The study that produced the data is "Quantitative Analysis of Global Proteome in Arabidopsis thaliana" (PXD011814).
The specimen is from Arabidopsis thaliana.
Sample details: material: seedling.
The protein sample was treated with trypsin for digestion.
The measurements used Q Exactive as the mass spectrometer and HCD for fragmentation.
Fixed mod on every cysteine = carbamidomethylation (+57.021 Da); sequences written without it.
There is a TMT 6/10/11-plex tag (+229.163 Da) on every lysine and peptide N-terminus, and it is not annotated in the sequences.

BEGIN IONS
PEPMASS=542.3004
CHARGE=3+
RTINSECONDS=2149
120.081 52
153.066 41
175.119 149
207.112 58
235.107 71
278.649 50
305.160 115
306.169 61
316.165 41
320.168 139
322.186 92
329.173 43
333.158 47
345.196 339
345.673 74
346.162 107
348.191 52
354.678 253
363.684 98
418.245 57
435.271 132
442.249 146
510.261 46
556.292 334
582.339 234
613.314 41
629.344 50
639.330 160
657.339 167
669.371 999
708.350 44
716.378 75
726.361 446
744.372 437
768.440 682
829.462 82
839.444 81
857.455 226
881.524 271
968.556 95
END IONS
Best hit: DPNTSLVSFLFR [0.99]
PTMs: only the fixed ones
Elemental formula: C72[13C]4H118N17[15N]O21
Monoisotopic mass: 1623.8823 Da
Mass error: -1.8 ppm
Intensity explained: 84%
Residues the ladder does not order: none
Explained peaks: y1 175.119; y2 322.186; y3 435.271; y4 582.339; y5 669.371; y6 768.440; y7 881.524; y8 968.556; b1 345.196; b2 442.249; b3 556.292; b4 657.339; b5 744.372; b6 857.455; y2-NH3 305.160; y3-NH3 418.245; b4-H2O 639.330; b5-H2O 726.361; b6-H2O 839.444; a4 629.344; a5 716.378; a6 829.462; internal SF-CO 207.112; internal SF 235.107; internal SFL 348.191; immonium F 120.081